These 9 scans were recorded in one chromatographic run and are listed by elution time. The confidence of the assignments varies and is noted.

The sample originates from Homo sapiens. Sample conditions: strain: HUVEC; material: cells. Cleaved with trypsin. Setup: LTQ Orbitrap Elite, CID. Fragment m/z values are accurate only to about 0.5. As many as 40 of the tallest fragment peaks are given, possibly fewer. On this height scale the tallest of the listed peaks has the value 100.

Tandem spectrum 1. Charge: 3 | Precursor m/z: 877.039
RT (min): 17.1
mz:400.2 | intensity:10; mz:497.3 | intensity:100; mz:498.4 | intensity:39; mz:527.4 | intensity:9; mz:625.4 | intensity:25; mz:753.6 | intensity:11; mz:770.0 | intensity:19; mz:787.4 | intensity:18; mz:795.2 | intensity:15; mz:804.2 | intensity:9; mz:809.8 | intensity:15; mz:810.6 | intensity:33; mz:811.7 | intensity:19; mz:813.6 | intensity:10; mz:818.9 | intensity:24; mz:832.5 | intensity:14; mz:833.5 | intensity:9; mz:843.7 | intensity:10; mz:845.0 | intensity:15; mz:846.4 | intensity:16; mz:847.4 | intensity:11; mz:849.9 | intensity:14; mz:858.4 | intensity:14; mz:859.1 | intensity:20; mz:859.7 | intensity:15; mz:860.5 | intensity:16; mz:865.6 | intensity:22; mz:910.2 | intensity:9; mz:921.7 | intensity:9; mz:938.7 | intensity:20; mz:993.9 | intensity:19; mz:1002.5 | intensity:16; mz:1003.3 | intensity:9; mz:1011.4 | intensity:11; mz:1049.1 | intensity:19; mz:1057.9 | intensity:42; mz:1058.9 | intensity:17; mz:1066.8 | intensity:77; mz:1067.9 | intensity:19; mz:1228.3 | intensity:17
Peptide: EDGNEEDKENQGDETQGQQPPQR with an M+1 precursor
Match confidence: 35%
Also possible: EDGNEEDKEN[+0.9840]QGDETQGQQPPQR (prob. 25%); EDGNEEDKENQ[+0.9840]GDETQGQQPPQR (prob. 10%); EDGN[+0.9840]EEDKENQGDETQGQQPPQR (prob. 10%)
Protein match: Y-box-binding protein 1 (YBX1, P67809)
Neutral mass: 2628.095 Da (M+1 peak)
Peak assignments for the first candidate:
497.3: y4
1066.8: b19²⁺
1057.9: b19-H2O²⁺ or b19-NH3²⁺
498.4: y4 iso1
810.6: y7
625.4: y5
938.7: y8 or b17²⁺
811.7: y7 iso1
1002.5: b18²⁺
753.6: y6
400.2: y3
910.2: b16²⁺

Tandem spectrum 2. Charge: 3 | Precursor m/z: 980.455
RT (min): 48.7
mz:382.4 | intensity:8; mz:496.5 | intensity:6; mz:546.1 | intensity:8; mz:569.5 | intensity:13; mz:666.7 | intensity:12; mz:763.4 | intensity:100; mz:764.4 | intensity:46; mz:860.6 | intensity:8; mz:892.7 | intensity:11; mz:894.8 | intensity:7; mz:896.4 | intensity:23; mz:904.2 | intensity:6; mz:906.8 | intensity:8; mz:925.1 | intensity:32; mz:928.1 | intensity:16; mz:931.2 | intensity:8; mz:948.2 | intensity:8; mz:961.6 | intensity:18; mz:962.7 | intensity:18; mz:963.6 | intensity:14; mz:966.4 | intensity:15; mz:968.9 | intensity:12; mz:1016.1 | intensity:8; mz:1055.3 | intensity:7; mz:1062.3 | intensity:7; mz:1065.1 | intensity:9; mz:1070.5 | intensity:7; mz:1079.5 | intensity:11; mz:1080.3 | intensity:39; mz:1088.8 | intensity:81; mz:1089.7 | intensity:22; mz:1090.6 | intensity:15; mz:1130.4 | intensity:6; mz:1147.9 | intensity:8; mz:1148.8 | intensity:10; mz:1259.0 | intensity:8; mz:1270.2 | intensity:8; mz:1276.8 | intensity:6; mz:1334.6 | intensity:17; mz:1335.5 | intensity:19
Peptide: RPGGAGGPPIQDEDEGEEGPTEPPPAEPR with an M+1 precursor
Match confidence: 90%
Also possible: none found
Mods: none
Formula: C123H188N36O48
Calculated mass: 2937.3377 Da
Protein match: Protein phosphatase 1 regulatory subunit 12C (PPP1R12C, Q9BZL4)
Neutral mass: 2938.343 Da (M+1 peak)
Peak assignments:
763.4: y7
1088.8: b22²⁺
764.4: y7 iso1
925.1: b19²⁺
896.4: b18²⁺
1334.6: b27²⁺ or y27-H2O²⁺
569.5: y5
666.7: y6
892.7: y8
382.4: y7²⁺
546.1: y10²⁺
1147.9: y11
860.6: b10
1276.8: y12
496.5: b6

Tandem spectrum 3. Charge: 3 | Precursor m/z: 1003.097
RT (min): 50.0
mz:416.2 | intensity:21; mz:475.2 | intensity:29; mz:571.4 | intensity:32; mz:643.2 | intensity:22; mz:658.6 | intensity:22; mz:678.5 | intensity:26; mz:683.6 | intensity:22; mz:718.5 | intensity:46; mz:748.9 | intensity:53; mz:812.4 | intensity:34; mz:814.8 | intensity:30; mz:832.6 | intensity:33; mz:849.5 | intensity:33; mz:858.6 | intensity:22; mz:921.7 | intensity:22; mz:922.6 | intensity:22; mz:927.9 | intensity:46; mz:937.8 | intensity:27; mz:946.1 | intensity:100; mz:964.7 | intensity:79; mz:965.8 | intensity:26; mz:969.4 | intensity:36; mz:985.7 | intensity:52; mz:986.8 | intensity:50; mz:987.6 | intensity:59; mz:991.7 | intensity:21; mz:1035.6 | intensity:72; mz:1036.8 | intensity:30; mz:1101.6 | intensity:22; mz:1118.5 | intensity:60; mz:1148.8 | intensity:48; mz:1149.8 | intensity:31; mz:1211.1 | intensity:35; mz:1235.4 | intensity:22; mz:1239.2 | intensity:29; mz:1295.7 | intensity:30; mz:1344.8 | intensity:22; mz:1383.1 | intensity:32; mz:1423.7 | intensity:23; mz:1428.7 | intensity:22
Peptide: EDEKGDDVDDPENQN[+0.9840]SALADTDASGGLTK
Match confidence: 40%
Also possible: EDEKGDDVDDPEN[+0.9840]QNSALADTDASGGLTK (prob. 30%); EDEKGDDVDDPENQ[+0.9840]NSALADTDASGGLTK (prob. 15%)
Protein match: A-kinase anchor protein 12 (AKAP12, Q02952)
Neutral mass: 3006.269 Da
Peak assignments for the first candidate:
964.7: y10
1035.6: y11
1118.5: b10
1148.8: y12
832.6: y17²⁺
849.5: y9
1149.8: y12 iso1
1295.7: b25²⁺
1036.8: y11 iso1
475.2: y5
965.8: y10 iso1
921.7: b17-H2O²⁺
1344.8: b12

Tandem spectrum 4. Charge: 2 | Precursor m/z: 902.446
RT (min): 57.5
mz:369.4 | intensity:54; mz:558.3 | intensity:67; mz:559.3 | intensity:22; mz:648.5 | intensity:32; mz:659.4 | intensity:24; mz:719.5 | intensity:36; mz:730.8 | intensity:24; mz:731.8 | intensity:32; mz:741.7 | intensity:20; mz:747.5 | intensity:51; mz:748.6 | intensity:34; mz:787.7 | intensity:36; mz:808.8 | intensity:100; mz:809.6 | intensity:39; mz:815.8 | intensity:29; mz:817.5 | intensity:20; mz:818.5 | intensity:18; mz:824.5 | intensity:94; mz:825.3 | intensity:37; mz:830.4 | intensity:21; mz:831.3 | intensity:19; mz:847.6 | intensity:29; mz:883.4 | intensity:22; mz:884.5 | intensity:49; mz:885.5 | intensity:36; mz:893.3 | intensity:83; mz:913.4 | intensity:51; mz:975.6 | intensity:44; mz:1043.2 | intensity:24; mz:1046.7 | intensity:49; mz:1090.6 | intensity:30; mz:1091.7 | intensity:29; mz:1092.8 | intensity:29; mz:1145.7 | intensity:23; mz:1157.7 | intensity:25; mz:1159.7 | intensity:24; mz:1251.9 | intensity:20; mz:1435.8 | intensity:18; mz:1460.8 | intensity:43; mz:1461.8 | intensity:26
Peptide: Q[+0.9840]TLPEDNEEPPALPPR
Match confidence: 20%
Also possible: QTLPEDN[+0.9840]EEPPALPPR (prob. 10%)
Neutral mass: 1802.877 Da
Peak assignments for the first candidate:
893.3: precursor-H2O²⁺
369.4: y3
747.5: y7
1460.8: y13
787.7: y14²⁺
1461.8: y13 iso1
730.8: y13²⁺
1435.8: b13

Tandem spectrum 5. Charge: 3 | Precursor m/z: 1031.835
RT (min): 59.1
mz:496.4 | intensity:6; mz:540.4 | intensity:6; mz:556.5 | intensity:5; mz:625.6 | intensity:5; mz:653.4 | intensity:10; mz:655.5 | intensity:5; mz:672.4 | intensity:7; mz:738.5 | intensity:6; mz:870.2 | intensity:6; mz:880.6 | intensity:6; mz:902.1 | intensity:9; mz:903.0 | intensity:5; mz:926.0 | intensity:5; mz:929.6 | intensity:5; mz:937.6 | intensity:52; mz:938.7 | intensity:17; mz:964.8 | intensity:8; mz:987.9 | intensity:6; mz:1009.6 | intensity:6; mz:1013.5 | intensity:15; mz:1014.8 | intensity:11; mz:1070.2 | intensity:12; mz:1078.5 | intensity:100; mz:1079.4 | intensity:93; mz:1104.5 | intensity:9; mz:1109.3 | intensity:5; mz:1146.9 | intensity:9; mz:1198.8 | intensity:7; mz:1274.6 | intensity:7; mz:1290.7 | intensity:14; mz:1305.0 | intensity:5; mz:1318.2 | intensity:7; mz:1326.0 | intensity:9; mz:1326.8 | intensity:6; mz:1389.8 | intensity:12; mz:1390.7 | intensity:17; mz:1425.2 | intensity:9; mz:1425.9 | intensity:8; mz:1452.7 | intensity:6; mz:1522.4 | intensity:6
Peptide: SILKPSTPIPPQEGEEVGESSEEQDNAPK with an M+1 precursor
Match confidence: 85%
Also possible: none found
Mods: none
Formula: C131H210N34O52
Calculated mass: 3091.4833 Da
Protein match: Tight junction protein 2 (TJP2, Q9UDY2)
Neutral mass: 3092.483 Da (M+1 peak)
Peak assignments:
1078.5: y20²⁺
937.6: b9
938.7: b9 iso1
1290.7: y12
1389.8: y13 or b26²⁺
1425.2: b27²⁺
1146.9: b22²⁺
1326.0: y25²⁺
1104.5: y10
902.1: b17²⁺
672.4: y6
655.5: y6-NH3

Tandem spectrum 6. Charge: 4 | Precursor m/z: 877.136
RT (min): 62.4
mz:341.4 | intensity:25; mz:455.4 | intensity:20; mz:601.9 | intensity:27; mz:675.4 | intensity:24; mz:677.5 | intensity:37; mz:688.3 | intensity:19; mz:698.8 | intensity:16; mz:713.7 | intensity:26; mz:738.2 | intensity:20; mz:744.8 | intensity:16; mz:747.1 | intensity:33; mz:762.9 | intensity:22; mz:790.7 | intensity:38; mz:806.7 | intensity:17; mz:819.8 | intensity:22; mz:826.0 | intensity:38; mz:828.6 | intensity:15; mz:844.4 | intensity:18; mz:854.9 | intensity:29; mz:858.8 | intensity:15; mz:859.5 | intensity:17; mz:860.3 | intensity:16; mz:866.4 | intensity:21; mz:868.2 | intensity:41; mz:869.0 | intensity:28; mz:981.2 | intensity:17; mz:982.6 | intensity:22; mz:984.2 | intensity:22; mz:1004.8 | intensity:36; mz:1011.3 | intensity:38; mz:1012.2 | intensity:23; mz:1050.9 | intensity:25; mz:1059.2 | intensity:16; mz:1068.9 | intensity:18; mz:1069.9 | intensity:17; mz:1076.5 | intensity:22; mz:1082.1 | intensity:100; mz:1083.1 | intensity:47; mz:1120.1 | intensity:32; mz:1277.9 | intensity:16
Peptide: FGTEELFKDEATDGGGDNKEGEDSSVIHYDDK with an M+1 precursor
Match confidence: 85%
Also possible: none found
Mods: none
Formula: C148H218N38O61
Calculated mass: 3503.5125 Da
Protein match: Chromodomain-helicase-DNA-binding protein 4 (CHD4, Q14839)
Neutral mass: 3504.515 Da (M+1 peak)
Peak assignments:
1082.1: b30³⁺
790.7: y6
1011.3: y19²⁺
677.5: y5 or b6
747.1: y21³⁺

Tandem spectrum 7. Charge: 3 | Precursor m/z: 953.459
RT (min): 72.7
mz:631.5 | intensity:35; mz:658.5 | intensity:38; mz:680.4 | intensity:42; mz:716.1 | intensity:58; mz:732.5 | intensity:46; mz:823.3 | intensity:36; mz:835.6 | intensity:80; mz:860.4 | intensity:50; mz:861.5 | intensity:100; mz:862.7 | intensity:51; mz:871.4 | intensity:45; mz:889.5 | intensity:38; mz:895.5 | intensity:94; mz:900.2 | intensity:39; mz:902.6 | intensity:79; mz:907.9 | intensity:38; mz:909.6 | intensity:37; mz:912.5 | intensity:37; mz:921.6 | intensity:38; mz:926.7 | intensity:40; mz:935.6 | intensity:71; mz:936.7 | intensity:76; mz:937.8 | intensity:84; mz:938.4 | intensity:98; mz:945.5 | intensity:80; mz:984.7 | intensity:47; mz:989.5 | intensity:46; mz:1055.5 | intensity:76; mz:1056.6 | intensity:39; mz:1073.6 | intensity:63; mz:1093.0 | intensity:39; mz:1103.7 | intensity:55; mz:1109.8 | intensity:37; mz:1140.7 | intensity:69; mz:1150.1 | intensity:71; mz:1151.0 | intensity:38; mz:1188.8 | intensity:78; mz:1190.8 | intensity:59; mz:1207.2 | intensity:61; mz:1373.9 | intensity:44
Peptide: NGQLSTINGVAEQDELSLQEGDLN[+0.9840]GQK
Match confidence: 50%
Also possible: none found
Neutral mass: 2857.355 Da
Peak assignments:
861.5: y8
835.6: b16²⁺
902.6: y16²⁺
1055.5: b11
935.6: b18²⁺
1150.1: b22²⁺
984.7: b10
732.5: y7
989.5: y9
1056.6: b11 iso1
1093.0: b21²⁺

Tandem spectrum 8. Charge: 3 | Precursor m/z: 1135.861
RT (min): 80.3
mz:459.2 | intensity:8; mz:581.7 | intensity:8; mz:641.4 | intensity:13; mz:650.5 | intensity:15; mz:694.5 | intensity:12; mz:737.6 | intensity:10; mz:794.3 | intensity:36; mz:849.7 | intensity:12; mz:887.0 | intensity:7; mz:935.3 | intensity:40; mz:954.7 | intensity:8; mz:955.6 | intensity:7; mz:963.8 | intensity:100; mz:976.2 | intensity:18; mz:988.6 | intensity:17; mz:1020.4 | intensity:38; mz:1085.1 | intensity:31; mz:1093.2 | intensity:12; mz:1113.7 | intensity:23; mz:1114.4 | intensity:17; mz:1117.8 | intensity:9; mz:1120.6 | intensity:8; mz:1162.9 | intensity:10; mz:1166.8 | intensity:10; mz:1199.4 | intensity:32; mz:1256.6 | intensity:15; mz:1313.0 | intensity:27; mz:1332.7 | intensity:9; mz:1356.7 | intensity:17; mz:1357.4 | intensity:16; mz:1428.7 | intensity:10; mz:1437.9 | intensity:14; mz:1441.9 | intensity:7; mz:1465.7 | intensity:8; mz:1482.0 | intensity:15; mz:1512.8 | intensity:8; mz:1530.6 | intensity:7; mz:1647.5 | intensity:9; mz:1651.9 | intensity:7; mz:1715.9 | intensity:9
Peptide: ISENSYSLDDLEIGPGQLSSSTFDSEKN[+0.9840]ESR
Match confidence: 55%
Also possible: ISENSYSLDDLEIGPGQ[+0.9840]LSSSTFDSEKNESR (prob. 25%)
Neutral mass: 3404.561 Da
Peak assignments for the first candidate:
963.8: y18²⁺
935.3: y17²⁺
1020.4: y19²⁺
794.3: y14²⁺
1199.4: y22²⁺
1085.1: y20²⁺
1313.0: y24²⁺ or b25-H2O²⁺
1356.7: y25²⁺
1256.6: y23²⁺
1482.0: y27²⁺
1437.9: y26²⁺
694.5: y12²⁺ or b6
1715.9: y15
1441.9: b27-H2O²⁺
1530.6: y28-NH3²⁺
887.0: y16²⁺

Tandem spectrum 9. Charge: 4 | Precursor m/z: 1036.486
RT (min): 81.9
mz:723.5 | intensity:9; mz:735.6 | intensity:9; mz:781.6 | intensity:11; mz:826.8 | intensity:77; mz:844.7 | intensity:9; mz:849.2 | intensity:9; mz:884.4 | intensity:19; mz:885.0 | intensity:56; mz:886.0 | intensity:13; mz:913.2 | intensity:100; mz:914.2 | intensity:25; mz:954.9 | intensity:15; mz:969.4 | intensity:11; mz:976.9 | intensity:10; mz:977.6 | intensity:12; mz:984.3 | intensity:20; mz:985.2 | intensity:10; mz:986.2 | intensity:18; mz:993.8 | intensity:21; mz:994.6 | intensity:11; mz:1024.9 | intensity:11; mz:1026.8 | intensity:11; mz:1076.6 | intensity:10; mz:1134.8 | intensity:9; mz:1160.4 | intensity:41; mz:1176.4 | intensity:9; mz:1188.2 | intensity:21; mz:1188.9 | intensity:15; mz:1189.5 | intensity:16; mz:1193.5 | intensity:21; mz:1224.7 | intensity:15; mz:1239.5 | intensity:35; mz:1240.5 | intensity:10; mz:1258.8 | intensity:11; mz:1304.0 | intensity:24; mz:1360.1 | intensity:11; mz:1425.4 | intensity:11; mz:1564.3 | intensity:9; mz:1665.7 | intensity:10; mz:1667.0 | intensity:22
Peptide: MLFSPEEMDLSQEQPLDAQQGPPEPAQ[+0.9840]ESLSGSESKPK
Match confidence: 40%
Also possible: MLFSPEEMDLSQEQPLDAQQGPPEPAQESLSGSESKPK with an M+1 precursor (prob. 30%)
Neutral mass: 4141.915 Da
Peak assignments for the first candidate:
913.2: y18²⁺
826.8: y24³⁺
885.0: y17²⁺
1239.5: y24²⁺
1304.0: y25²⁺
1193.5: b10
1188.2: b21²⁺
984.3: y28³⁺
977.6: y19²⁺
1665.7: b14
1134.8: y22²⁺
723.5: y14²⁺